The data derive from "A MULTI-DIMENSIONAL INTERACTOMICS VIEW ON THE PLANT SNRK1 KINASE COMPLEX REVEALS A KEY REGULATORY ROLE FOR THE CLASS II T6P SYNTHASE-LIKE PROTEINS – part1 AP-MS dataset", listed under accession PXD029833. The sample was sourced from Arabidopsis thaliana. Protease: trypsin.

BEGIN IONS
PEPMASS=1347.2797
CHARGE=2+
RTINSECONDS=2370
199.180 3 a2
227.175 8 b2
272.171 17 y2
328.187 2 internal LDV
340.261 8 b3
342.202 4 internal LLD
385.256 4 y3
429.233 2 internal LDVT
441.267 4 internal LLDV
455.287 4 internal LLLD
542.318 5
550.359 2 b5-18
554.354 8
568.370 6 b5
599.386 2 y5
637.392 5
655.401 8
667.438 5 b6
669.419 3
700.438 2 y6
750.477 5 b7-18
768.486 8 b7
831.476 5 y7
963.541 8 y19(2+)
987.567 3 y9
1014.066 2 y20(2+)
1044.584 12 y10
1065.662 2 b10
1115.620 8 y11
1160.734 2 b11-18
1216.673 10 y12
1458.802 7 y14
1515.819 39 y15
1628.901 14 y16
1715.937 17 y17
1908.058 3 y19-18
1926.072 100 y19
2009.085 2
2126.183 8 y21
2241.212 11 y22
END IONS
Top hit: LLLLDVTPLSLGLETAGGVMTTLIPR
Conf.: 0.99
Chemical formula: C122H213N29O36S | Intensity explained: 92% | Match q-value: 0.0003 | Organism: Arabidopsis thaliana | Cleavage: one end was not made by the enzyme | Residues whose order the peaks leave open: P8-L9, L13-E14, G18-V19, T22-L23, P25-R26